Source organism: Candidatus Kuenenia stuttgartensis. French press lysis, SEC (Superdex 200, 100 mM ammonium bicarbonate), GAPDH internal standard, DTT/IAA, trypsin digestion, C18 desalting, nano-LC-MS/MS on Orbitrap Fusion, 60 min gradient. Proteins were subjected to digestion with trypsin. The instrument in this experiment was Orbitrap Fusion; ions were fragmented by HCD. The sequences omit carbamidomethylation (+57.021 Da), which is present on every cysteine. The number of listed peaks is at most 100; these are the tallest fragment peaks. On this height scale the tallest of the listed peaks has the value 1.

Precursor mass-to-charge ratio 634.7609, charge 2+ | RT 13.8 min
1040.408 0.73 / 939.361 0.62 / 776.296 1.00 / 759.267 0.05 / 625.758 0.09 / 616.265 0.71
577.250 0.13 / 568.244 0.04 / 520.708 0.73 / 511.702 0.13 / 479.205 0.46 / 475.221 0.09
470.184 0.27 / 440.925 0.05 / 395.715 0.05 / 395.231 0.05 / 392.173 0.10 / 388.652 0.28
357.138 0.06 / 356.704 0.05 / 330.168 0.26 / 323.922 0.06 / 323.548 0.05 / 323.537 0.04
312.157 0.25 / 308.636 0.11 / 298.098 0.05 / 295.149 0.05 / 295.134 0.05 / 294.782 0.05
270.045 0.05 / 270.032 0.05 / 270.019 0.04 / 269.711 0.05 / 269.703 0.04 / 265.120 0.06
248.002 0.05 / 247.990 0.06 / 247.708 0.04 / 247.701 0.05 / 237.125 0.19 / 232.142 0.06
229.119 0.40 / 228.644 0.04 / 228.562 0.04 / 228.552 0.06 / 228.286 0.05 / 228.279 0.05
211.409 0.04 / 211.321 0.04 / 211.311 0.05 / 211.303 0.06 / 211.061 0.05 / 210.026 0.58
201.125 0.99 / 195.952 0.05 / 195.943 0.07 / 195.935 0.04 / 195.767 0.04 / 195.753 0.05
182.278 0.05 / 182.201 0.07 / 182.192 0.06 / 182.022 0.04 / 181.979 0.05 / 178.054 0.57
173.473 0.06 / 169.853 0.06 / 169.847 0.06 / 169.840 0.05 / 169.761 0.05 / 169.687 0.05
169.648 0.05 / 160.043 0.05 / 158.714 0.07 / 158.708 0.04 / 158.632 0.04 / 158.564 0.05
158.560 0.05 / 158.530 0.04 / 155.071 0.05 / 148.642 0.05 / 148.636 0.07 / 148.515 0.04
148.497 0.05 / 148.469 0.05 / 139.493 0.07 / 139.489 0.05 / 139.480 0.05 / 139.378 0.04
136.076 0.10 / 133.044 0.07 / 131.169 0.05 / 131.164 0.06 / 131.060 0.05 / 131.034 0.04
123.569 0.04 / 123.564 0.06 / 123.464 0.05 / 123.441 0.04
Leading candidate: DITYCHSCGR
Match confidence: 99%
Mods: only the fixed ones
Molecular formula: C50H77N17O18S2
Matched intensity: 62%
Backbone bonds with an ion: 8 of 9
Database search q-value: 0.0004
Residues the ladder does not order: G9-R10
What each peak is:
y2 232.142
y3 392.173
y4 479.205
y5 616.265
y5++ 308.636
y6 776.296
y6++ 388.652
y7 939.361
y7++ 470.184
y8 1040.408
y8++ 520.708
y9++ 577.250
b2 229.119
b3 330.168
y6-NH3 759.267
y8-H2O++ 511.702
y9-H2O++ 568.244
b3-H2O 312.157
b4-H2O 475.221
a2 201.125
prec-H2O++ 625.758
internal TY-CO 237.125
internal TY 265.120
internal CH 298.098
C(cam) immonium 133.044
Y immonium 136.076